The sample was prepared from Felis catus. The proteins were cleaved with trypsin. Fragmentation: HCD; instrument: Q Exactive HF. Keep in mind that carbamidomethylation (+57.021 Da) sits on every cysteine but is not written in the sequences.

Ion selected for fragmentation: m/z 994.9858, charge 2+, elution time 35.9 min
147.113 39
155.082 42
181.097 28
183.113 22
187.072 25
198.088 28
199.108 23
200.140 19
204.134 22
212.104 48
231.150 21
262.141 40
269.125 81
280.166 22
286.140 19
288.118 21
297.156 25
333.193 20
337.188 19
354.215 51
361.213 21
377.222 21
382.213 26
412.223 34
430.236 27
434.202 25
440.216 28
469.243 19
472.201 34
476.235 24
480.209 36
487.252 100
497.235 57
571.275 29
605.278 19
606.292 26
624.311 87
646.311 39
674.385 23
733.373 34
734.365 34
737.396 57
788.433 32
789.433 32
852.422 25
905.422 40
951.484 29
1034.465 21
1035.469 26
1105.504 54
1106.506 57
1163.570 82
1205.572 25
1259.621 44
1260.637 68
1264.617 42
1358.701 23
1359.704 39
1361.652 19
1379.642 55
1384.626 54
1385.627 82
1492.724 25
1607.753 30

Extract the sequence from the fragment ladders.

Precursor: m/z 994.9858; charge: 2+; neutral mass: 1987.957 Da.

y ladder, read from the C-terminal end, beginning with water plus a proton (19.018):
y1 147.113: +128.095 = K
y2 204.134: +57.021 = G
y? 487.252: +283.118 = a gap that fits P + W (order open)
y? 624.311: +137.059 = H
y? 737.396: +113.085 = L/I
y? 852.422: +115.026 = D
y? 951.484: +99.062 = V
y? 1163.570: +212.086 = a gap that fits D + P (order open)
y? 1264.617: +101.047 = T
y? 1379.642: +115.025 = D
y? 1492.724: +113.082 = L/I
y? 1607.753: +115.029 = D
From the last y ion to the intact peptide (MH+): 381.21 = an unresolved gap

b series | from N-terminus | start H+ (1.007):
b2 155.082: +154.075 = a gap that fits G + P (order open)
b3 269.125: +114.043 = N
b5 497.235: +228.110 = a gap that fits D + L/I, or E + V, or M + P (order open)

The complement of y 1607.753 lies 113.09 from b 269.125: L/I

Sequence with mass gaps: <154.075>NLDLDT<212.086>VDLH<283.118>GK. L stands for leucine or isoleucine, which have the same mass.

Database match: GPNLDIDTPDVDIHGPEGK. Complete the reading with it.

154.075 = GP (calculated 154.074)
212.086 = PD (calculated 212.080)
283.118 = GPE (calculated 283.117)
Its calculated mass is 1987.949 Da, and the precursor gives 1987.957.

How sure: confident
What each peak is: {"147.113": "y1 +K", "204.134": "y2 +G", "487.252": "y5 +GPE", "624.311": "y6 +H", "737.396": "y7 +I", "852.422": "y8 +D", "951.484": "y9 +V", "1163.570": "y11 +PD", "1264.617": "y12 +T", "1379.642": "y13 +D", "1492.724": "y14 +I", "1607.753": "y15 +D", "155.082": "b2 +GP", "269.125": "b3 +N", "497.235": "b5 +LD", "412.223": "y4-H2O", "469.243": "y5-H2O", "480.209": "b5-NH3", "181.097": "int(TP-H2O)", "187.072": "int(EG)", "199.108": "int(TP)", "212.104": "int(PN)", "440.216": "int(PNLD)"}